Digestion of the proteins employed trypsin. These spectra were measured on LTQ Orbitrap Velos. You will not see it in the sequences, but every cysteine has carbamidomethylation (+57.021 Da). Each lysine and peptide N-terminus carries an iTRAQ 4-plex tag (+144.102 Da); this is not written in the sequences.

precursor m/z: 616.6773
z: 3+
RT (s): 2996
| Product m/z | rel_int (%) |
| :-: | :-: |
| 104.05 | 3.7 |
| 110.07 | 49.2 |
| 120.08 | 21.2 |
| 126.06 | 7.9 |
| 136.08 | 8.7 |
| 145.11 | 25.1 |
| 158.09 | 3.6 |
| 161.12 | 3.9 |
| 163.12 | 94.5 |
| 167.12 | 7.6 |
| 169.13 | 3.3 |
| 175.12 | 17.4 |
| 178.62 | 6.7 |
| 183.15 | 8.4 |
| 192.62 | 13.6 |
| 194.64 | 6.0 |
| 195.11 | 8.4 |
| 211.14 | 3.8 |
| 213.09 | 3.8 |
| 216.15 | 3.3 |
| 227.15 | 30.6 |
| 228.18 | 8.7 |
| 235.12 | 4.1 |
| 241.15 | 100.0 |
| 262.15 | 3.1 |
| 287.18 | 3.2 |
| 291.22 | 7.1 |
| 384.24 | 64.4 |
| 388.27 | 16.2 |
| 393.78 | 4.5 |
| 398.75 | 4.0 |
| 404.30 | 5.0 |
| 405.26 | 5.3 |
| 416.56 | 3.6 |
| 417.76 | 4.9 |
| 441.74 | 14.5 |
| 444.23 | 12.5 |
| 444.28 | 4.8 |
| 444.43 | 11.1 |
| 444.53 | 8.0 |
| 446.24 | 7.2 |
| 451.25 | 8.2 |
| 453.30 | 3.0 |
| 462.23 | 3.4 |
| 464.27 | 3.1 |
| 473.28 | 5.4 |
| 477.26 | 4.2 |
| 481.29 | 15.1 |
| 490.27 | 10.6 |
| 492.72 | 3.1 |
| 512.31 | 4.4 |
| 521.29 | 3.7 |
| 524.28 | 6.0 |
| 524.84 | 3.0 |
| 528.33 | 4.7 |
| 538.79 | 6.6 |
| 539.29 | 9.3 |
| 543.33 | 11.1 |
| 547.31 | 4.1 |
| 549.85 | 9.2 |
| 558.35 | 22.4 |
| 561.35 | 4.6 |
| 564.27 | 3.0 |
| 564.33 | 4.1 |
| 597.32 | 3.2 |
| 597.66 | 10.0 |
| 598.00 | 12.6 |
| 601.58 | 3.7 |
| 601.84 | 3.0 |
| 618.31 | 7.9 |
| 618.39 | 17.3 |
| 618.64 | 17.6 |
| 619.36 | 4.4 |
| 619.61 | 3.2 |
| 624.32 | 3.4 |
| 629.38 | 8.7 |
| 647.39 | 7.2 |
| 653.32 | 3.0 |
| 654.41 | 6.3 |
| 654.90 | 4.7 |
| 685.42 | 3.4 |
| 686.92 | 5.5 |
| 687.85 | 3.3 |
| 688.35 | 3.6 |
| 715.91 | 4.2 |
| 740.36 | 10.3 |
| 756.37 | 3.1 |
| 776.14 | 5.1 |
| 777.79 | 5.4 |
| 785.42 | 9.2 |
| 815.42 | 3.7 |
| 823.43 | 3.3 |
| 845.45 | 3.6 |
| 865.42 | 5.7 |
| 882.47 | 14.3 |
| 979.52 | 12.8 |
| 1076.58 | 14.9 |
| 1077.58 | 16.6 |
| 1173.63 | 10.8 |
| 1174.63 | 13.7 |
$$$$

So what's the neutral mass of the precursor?
1847.010 Da, obtained as 3 × (m/z − 1.00728).

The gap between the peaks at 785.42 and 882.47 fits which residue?
A difference of 97.05 is observed; it matches proline (P), residue mass 97.05.

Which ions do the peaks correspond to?
y1	175.12
y4	446.24
y7	785.42
y8	882.47
y8^2	441.74
y9	979.52
y9^2	490.27
y10	1076.58
y10^2	538.79
y11	1173.63
b1	216.15
b2	287.18
b3	384.24
b4	481.29
y1-17	158.09
a4	453.30
y10 iso1	1077.58
y11 iso1	1174.63

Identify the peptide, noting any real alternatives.
AAPPPPPPPPPLESSPR (0.99)

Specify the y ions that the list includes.
y1, y4, y7, y8, y9, y10 and y11.